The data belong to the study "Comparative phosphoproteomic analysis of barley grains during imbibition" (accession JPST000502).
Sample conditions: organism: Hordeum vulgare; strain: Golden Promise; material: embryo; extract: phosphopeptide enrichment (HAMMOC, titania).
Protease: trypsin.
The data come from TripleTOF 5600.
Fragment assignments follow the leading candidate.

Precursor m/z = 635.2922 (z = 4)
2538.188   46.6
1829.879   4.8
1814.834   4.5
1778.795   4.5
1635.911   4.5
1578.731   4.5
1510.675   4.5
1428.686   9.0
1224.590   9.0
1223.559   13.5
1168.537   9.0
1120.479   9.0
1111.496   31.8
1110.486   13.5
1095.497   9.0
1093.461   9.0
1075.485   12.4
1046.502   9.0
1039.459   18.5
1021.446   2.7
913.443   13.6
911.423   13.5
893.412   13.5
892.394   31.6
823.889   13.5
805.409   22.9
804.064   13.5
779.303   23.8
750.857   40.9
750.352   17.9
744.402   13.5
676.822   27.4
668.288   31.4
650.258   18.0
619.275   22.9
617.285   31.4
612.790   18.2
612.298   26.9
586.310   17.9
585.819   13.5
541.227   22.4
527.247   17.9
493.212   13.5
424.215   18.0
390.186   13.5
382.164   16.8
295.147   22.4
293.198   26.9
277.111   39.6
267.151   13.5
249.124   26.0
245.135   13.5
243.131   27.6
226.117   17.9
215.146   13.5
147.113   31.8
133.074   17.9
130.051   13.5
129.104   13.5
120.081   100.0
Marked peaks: 147.113 y1+ | 424.215 y3+ | 668.288 y5+ | 1110.486 y9+ | 612.298 y10++ | 676.822 y11++ | 823.889 y13++ | 650.258 b3+ | 779.303 b4+ | 892.394 b5+ | 1039.459 b6+ | 750.352 b10++ | 129.104 y1-H2O+ | 390.186 y6-NH3++ | 893.412 y7-NH3+ | 1093.461 y9-NH3+ | 1021.446 b6-H2O+ | 1168.537 b7-H2O+ | 120.081 imm. F
Peptide matches: {"KC[+305.0682]LELFFEIAENKEDYNK": "45%", "KC[+305.0682]IELFFEIAENKEDYNK": "45%"}
Neutral mass: 2537.140 Da